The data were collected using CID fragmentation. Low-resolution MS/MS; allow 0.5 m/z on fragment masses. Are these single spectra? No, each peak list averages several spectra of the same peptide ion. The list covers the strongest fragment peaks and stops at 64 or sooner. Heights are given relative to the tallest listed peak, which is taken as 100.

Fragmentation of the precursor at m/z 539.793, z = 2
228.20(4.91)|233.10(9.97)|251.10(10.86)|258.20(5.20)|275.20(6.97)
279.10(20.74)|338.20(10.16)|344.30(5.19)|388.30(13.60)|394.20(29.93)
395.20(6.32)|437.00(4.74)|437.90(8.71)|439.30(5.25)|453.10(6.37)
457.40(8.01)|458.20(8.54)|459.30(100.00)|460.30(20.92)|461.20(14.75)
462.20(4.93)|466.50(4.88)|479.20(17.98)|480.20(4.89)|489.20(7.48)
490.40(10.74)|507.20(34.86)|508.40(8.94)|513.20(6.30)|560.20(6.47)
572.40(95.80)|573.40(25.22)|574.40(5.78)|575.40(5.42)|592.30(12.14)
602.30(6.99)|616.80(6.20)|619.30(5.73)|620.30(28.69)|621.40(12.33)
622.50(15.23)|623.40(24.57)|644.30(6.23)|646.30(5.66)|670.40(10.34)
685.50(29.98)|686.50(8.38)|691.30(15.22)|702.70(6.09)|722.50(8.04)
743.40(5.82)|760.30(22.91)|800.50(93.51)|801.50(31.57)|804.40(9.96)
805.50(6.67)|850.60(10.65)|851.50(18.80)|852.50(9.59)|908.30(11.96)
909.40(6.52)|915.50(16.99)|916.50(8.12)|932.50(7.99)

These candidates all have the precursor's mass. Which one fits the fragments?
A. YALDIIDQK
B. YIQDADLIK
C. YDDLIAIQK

The answer is C, YDDLIAIQK. The counts of b and y ions that match are 6 for A, 3 for B and 15 for C.

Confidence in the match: 99%
Peak annotations: 251.10 -> a2 | 258.20 -> y2-17 | 275.20 -> y2 | 279.10 -> b2 | 388.30 -> y3 | 394.20 -> b3 | 395.20 -> b3 iso1 | 459.30 -> y4 | 460.30 -> y4 iso1 | 479.20 -> a4 | 489.20 -> b4-18 | 507.20 -> b4 | 508.40 -> b4 iso1 | 572.40 -> y5 | 573.40 -> y5 iso1 | 592.30 -> a5 | 602.30 -> b5-18 | 620.30 -> b5 | 621.40 -> b5 iso1 | 685.50 -> y6 | 686.50 -> y6 iso1 | 691.30 -> b6 | 800.50 -> y7 | 801.50 -> y7 iso1 | 804.40 -> b7 | 805.50 -> b7 iso1 | 915.50 -> y8 | 916.50 -> y8 iso1 | 932.50 -> b8